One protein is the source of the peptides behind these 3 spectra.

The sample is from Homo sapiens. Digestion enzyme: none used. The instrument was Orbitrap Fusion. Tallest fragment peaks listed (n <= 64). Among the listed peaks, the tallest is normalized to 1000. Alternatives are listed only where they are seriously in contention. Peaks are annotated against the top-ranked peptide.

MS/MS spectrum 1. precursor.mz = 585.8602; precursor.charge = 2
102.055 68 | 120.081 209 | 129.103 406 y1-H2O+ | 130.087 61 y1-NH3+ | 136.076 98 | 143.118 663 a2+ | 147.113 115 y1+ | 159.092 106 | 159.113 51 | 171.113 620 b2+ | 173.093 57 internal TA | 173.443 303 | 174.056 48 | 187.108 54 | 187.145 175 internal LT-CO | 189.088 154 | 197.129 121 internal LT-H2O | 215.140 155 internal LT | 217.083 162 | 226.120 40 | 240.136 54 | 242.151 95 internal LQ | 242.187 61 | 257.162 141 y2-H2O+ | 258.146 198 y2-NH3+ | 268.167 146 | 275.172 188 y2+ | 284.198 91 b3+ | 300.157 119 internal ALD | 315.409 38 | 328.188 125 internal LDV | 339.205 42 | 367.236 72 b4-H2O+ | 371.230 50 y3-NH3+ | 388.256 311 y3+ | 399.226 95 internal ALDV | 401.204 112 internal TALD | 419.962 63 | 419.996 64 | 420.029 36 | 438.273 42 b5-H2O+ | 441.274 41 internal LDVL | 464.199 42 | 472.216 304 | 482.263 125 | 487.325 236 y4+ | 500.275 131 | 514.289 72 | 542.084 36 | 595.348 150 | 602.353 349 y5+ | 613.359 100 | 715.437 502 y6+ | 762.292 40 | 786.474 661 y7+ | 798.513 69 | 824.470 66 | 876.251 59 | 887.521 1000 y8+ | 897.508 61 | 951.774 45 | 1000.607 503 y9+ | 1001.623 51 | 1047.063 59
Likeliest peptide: AVLTALDVLQK
Confidence: 99%
Lower-ranked matches: none in contention

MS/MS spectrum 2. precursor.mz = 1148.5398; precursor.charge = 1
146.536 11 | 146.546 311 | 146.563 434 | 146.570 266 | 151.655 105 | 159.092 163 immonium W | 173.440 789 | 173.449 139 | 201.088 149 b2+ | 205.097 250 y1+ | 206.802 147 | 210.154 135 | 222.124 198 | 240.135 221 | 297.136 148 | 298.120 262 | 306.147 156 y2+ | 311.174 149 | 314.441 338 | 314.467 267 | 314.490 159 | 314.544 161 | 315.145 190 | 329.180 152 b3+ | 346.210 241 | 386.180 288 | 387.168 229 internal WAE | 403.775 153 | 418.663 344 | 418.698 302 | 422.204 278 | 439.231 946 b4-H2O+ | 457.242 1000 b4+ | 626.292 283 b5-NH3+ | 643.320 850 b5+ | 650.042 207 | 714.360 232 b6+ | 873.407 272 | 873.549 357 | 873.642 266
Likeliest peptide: AEKQWAETW
Confidence: 99%
Lower-ranked matches: none in contention

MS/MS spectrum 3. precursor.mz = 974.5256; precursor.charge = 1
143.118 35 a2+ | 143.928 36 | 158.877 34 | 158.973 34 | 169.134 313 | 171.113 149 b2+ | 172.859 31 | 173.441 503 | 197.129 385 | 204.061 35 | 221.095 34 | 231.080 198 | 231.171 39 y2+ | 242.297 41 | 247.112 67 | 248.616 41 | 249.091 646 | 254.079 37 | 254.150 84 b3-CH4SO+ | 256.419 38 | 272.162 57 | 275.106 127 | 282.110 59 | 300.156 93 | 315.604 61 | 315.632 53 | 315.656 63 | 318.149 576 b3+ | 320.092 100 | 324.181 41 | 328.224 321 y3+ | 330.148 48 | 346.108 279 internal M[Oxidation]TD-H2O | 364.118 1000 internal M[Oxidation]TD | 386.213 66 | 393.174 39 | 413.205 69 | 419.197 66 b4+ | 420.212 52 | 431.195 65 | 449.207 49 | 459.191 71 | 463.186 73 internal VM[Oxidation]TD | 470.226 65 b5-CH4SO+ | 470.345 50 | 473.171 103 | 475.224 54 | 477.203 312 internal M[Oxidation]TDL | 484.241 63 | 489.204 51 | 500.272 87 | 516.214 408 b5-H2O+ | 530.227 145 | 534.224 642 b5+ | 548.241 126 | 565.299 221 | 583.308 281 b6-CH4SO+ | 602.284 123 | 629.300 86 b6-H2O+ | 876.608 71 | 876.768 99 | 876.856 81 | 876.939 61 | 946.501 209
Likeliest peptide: AVM[Oxidation]TDLPVI
Confidence: 99%
Lower-ranked matches: none in contention

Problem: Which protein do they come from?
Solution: Protein MON2 homolog (MON2, Q7Z3U7).